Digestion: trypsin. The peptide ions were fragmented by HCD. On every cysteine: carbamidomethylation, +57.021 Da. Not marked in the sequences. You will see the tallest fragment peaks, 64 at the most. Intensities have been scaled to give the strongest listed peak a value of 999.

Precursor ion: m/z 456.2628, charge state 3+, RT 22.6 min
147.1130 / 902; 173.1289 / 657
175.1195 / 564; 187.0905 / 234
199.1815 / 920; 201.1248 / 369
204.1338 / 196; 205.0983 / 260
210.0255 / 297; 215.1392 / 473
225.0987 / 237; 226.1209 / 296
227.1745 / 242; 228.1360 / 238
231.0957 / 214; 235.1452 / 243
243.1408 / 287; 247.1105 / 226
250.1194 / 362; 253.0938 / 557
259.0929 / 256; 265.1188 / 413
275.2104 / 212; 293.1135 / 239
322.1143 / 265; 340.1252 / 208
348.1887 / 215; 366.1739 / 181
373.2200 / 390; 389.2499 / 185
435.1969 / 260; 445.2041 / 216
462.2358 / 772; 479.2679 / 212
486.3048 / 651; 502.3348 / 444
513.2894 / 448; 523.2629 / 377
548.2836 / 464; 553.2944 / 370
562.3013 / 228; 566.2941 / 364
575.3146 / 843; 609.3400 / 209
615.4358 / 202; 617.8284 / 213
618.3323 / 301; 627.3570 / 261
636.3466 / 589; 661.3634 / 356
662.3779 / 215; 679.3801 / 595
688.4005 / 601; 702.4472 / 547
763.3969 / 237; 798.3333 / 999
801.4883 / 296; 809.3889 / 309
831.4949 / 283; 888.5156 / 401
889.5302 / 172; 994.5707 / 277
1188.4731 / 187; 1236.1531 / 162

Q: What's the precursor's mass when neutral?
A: M = (m/z − 1.00728) × 3 = 1365.767 Da.

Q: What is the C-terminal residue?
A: K, lysine.

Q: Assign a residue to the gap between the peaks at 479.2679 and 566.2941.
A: Here the gap is 87.0262, a match for serine (S) with its residue mass of 87.0320.

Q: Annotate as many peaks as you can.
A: a2 199.1815, y1 147.1130, y5 575.3146, y4 462.2358, y6 688.4005, b6 679.3801, b5-H2O 548.2836, y9^2 513.2894, y8 888.5156, b5 566.2941, b6-H2O 661.3634, y11-H2O^2 618.3323, y7 801.4883, DHS-H2O internal 322.1143, y11^2 627.3570, b2 227.1745, y10-NH3^2 562.3013, y4-NH3 445.2041, y3 348.1887, b4 479.2679, DHS internal 340.1252

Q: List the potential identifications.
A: IIDHSIIINNSK
Chance of being right: 0.99

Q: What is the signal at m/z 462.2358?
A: Ion: y4. m/z: 462.2358. Corresponds to the last 4 residues (NNSK), charge 1+.

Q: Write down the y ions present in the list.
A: y1, y3, y4, y5, y6, y7, y8, y9 and y11.

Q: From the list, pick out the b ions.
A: b2, b4, b5 and b6.

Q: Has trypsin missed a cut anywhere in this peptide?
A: No site was missed.